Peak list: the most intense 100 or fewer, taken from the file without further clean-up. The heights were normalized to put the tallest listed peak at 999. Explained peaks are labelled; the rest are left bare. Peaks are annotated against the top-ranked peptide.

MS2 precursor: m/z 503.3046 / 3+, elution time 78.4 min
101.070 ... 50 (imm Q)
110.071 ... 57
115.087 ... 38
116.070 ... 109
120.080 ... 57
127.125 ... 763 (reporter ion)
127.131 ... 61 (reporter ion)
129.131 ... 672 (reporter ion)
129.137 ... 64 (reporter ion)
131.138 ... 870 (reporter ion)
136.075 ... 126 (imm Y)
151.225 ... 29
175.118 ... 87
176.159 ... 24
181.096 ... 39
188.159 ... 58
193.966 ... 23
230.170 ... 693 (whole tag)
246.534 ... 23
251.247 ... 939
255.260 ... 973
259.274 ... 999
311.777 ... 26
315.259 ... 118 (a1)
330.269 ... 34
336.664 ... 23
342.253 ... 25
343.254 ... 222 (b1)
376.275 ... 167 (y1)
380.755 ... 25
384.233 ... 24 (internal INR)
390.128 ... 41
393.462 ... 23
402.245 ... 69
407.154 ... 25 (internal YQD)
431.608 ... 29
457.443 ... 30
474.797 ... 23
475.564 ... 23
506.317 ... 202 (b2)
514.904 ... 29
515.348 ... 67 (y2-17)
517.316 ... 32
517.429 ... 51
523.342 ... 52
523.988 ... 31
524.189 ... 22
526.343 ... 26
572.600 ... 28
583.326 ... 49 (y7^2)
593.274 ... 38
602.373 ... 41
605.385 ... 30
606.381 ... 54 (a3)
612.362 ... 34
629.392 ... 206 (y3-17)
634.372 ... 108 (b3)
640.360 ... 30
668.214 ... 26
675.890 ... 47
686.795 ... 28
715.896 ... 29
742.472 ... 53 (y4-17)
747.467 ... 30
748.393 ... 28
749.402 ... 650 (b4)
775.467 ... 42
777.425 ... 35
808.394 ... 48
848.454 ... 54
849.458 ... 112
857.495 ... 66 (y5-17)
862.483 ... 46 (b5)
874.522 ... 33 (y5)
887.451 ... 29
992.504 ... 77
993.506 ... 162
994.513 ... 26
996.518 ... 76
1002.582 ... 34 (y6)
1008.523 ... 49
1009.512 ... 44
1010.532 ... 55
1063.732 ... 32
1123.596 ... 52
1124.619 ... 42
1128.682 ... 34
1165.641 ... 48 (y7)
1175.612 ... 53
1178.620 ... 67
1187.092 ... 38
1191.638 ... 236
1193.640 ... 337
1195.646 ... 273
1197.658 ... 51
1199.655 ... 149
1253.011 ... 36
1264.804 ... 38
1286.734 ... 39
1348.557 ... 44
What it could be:
1. [+229.1629]-IYQDINRK[+229.1629] (confidence 99%)
Mods: a TMT 6/10/11-plex tag on the N-terminus and a TMT 6/10/11-plex tag on K8
Chemical formula: C62[13C]8H116N16[15N]2O18
Bonds covered: 6 of 7
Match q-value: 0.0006
Order not fixed by the main ion series: N6-R7

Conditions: The material is from Mytilus galloprovincialis. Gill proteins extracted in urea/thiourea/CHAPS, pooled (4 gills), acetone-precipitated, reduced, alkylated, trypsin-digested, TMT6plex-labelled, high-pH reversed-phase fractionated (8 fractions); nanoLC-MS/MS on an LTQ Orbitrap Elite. Conditions of this sample: run type: fraction series; material: gills; mixed conditions: control, solvent control (acetone) and TDCPP 10 µg/L at 7 and 28 days; extract: high pH reversed-phase peptide fraction; fraction: fraction 6. Cleaved with trypsin. The instrument in this experiment was LTQ Orbitrap Elite.